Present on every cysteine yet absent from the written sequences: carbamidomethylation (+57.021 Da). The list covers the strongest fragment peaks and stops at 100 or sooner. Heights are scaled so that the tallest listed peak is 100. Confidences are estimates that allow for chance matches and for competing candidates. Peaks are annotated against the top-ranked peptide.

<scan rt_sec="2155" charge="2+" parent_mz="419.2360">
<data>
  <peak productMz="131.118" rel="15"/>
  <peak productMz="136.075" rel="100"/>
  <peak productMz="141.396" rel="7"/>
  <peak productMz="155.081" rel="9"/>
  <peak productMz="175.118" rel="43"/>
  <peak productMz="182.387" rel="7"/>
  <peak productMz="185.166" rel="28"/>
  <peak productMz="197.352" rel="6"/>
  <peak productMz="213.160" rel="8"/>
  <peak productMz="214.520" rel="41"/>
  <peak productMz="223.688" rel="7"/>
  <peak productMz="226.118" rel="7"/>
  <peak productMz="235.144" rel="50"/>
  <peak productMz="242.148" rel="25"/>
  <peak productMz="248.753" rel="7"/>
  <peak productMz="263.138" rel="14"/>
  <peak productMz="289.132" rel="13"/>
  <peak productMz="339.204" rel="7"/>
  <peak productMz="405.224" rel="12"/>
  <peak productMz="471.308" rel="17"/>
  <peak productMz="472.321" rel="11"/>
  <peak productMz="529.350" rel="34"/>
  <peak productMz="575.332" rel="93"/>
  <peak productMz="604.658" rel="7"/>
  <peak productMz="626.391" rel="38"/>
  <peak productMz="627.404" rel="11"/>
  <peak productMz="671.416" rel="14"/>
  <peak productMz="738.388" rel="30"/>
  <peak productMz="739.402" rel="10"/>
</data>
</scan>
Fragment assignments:
  136.075 Imm-Y
  175.118 y1
  213.160 int(LV)
  235.144 a2
  263.138 b2
  289.132 y2-NH3
  405.224 y3
  575.332 y5
  738.388 y6
Proposed peptides:
1) VYGLVMR (98%)
PTMs: none; Elemental formula: C38H64N10O9S; Calculated mass: 836.4578 Da; Precursor error: -0.5 ppm; Intensity explained: 54%; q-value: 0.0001; Residues the ladder does not order: G3-L4, V5-M6

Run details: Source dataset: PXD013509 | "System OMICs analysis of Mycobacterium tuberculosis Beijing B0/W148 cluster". Species of origin: Mycobacterium tuberculosis. Conditions of this sample: material: cells; medium: Middlebrook 7H9 with OADC; extract: whole-cell lysate, in-gel trypsin digest. The digestion used trypsin. Acquired on Q Exactive.